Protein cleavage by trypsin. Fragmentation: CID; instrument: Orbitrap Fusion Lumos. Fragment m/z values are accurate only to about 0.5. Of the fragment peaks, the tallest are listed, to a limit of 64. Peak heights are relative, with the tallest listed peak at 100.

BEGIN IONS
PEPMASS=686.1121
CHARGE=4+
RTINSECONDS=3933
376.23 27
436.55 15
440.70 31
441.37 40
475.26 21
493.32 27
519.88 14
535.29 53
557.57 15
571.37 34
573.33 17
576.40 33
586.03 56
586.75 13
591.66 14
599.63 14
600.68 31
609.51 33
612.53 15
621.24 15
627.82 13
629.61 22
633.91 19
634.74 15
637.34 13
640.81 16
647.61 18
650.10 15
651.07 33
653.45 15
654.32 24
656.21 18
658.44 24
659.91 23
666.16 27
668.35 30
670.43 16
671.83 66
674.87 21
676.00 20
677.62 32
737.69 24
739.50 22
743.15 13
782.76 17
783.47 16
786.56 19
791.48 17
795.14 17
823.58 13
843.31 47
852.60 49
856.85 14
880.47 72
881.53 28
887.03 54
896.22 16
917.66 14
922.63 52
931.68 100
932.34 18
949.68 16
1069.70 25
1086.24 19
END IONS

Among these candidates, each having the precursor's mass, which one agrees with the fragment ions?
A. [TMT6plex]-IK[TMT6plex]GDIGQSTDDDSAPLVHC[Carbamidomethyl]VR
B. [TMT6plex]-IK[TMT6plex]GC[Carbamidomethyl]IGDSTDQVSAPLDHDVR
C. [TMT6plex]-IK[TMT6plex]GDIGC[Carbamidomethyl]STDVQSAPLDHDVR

[TMT6plex]-IK[TMT6plex]GDIGQSTDDDSAPLVHC[Carbamidomethyl]VR (A). Ion types: b and y; matched: 21 for A, 7 for B and 8 for C.

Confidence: very strong
Assignments:
y7^2 440.70
b5^2 493.32
y9^2 519.88
y4 571.37
b7^2 586.03
b8^2 629.61
y5 670.43
b10^2 737.69
b3-18 739.50
y13^2 743.15
y6 783.47
b11^2 795.14
b12^2 852.60
y7 880.47
y7 13C 881.53
b13^2 896.22
b14-18^2 922.63
b14^2 931.68
b17^2 1086.24